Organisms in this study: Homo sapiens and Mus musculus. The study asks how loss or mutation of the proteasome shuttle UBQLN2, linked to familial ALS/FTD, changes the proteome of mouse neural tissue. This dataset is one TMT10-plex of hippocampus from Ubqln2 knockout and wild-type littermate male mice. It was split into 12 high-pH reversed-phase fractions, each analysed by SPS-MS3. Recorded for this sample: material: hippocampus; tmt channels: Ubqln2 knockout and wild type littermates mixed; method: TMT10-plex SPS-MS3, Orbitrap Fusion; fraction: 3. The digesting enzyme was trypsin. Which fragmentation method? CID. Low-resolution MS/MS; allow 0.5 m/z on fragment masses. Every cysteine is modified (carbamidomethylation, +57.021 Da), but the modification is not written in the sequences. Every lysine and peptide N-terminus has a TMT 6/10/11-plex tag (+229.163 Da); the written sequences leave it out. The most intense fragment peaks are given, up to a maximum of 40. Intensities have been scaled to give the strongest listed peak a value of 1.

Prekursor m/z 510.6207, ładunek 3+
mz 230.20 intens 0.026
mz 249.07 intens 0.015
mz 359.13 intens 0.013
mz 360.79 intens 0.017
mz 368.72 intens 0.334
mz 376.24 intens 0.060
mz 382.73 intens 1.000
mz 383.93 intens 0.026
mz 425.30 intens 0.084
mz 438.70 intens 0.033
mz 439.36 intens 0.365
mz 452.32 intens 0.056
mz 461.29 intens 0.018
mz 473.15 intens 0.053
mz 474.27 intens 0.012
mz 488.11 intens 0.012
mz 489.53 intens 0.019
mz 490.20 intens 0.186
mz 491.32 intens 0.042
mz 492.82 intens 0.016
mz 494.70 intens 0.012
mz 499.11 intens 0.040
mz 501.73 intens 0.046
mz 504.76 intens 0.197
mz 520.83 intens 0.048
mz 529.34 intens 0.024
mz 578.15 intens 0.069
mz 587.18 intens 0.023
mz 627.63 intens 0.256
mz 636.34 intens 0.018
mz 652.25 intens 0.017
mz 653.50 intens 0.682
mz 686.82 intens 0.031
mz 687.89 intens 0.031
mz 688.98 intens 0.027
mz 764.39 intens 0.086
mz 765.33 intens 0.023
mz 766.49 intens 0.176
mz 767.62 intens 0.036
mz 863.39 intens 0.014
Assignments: 376.24 is y1 +K | 490.20 is y2 +N | 653.50 is y3 +Y | 766.49 is y4 +I | 452.32 is y5++ +H | 529.34 is y7++ +PG | 627.63 is b4 | 764.39 is b5 +H | 382.73 is b5++ | 439.36 is b6++ +I | 504.76 is prec-H2O+++ | 491.32 is y2 M+1 | 765.33 is b5 M+1 | 767.62 is y4 M+1
Possible identities:
1) ENPGHIYNK (prob. 99%)
Modifications: only the fixed ones; Formula: C63[13C]8H110N16[15N]2O19; Precursor mass error: -0.1 ppm; Cleavages seen: 6 of 8; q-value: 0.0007; Protein: Transmembrane protein 9B (Tmem9b, Q9JJR8); Organism: Mus musculus; Precursor neutral mass: 1528.840 Da